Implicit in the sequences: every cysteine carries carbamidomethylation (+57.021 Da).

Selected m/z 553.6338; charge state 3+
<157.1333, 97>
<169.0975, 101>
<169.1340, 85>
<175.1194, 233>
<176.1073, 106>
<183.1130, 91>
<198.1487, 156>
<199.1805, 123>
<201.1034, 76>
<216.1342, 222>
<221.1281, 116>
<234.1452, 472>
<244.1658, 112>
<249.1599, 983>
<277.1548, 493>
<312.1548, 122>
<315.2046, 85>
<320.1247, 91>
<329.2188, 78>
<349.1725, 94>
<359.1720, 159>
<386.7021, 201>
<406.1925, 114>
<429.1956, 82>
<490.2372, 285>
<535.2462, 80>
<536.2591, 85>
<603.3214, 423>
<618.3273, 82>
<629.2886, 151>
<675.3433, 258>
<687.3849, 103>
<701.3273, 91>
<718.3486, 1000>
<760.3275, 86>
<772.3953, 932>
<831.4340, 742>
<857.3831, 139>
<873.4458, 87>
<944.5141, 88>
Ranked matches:
#1 SKIPFNVTPGSEQVR (confidence 99%)
Mods: none; Theoretical neutral mass: 1657.8788 Da; Precursor error: +0.5 ppm; Intensity explained: 26%; Bond coverage: 8 of 14; Organism: Bombyx mori; Observed mass: 1657.880 Da
Fragment ions: 175.1194 y(1), 216.1342 b(2), 329.2188 b(3), 359.1720 int. PFN, 386.7021 y(7)++, 618.3273 y(5), 675.3433 y(6), 687.3849 b(6), 772.3953 y(7), 873.4458 y(8)

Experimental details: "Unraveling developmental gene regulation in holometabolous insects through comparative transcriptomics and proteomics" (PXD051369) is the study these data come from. This sample is of Bombyx mori origin. Sample conditions: material: whole animal; time: egg, freshly laid (white); stage: egg. Digestion was done with trypsin. MS/MS on Orbitrap Exploris 480, fragmentation by HCD.